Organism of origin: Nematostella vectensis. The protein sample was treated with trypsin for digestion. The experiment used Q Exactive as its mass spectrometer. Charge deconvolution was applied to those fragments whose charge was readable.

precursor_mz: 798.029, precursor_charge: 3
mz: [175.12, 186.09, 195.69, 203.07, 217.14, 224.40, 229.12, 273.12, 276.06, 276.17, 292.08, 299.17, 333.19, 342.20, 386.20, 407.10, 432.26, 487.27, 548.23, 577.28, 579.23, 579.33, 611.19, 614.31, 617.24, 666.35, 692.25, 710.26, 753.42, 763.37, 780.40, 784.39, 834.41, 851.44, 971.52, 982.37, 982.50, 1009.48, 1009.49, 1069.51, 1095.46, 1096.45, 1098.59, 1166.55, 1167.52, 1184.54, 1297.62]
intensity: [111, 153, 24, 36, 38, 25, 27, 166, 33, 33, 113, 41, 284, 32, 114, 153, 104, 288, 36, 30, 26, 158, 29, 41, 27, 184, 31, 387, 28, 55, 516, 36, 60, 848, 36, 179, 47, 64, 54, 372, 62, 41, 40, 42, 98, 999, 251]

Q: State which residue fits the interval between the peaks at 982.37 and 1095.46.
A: The gap comes to 113.09. The residue that fits is leucine or isoleucine (L/I), residue mass 113.08.

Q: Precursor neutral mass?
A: 2391.065 Da, calculated as (m/z − 1.00728) × 3.

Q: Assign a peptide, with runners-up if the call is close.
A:
* MC[+57.0215]DFGVSGQLIDSMANSFVGTR	0.99

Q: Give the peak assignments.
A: 175.12 (y1), 186.09 (GQ internal), 203.07 (DS internal), 229.12 (ID internal), 273.12 (SGQ internal), 276.06 (C[+57.0215]D internal), 276.17 (y2), 292.08 (b2), 299.17 (GQL internal), 333.19 (y3), 342.20 (LID internal), 386.20 (SGQL internal), 407.10 (b3), 432.26 (y4), 579.33 (y5), 611.19 (b5), 666.35 (y6), 692.25 (b6-H2O), 710.26 (b6), 763.37 (y7-NH3), 780.40 (y7), 834.41 (y8-NH3), 851.44 (y8), 982.37 (b9), 1069.51 (y10), 1095.46 (b10), 1167.52 (y11-NH3), 1184.54 (y11), 1297.62 (y12)